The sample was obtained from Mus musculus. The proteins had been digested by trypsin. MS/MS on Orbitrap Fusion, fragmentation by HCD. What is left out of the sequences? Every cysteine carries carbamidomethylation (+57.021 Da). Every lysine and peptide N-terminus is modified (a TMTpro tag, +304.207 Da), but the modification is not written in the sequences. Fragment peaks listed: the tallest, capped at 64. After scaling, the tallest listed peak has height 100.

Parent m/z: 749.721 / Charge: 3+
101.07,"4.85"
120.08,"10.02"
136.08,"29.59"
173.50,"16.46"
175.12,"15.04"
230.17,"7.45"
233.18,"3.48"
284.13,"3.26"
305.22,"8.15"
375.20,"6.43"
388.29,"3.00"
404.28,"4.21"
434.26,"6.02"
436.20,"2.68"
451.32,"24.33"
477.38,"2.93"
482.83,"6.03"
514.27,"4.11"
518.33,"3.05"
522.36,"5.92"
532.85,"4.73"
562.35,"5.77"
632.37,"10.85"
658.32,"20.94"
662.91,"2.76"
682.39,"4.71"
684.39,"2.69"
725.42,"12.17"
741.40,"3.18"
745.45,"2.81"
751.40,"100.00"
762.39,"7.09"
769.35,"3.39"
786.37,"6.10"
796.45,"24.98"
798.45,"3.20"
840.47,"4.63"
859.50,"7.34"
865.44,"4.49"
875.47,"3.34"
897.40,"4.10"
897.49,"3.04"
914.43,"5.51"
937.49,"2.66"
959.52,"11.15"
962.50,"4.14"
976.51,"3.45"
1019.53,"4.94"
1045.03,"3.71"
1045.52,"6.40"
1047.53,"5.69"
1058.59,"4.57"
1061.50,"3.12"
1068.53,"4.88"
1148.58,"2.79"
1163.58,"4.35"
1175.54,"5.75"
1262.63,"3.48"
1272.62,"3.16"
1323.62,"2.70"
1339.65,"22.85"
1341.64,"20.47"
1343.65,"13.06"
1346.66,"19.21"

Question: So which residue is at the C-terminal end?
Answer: That is arginine (R).

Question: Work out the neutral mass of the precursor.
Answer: 2246.141 Da [(m/z − 1.00728) × 3].

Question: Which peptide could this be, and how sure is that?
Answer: SLGYAYINFQQPADAER, confident, 99%

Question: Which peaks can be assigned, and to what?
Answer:
m/z 101.07: imm. Q
m/z 120.08: imm. F
m/z 136.08: imm. Y
m/z 175.12: y1
m/z 284.13: int. PAD
m/z 305.22: intact tag
m/z 375.20: y3
m/z 562.35: b3
m/z 658.32: y6
m/z 725.42: b4
m/z 769.35: y7-NH3
m/z 786.37: y7
m/z 796.45: b5
m/z 897.40: y8-NH3
m/z 914.43: y8
m/z 959.52: b6
m/z 1061.50: y9
m/z 1175.54: y10

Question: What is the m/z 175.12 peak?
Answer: The signal at m/z 175.12 corresponds to y1, namely the last residue (R), charge 1+.

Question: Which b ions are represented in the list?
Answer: b3, b4, b5 and b6.

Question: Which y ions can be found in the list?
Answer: y1, y3, y6, y7, y8, y9 and y10.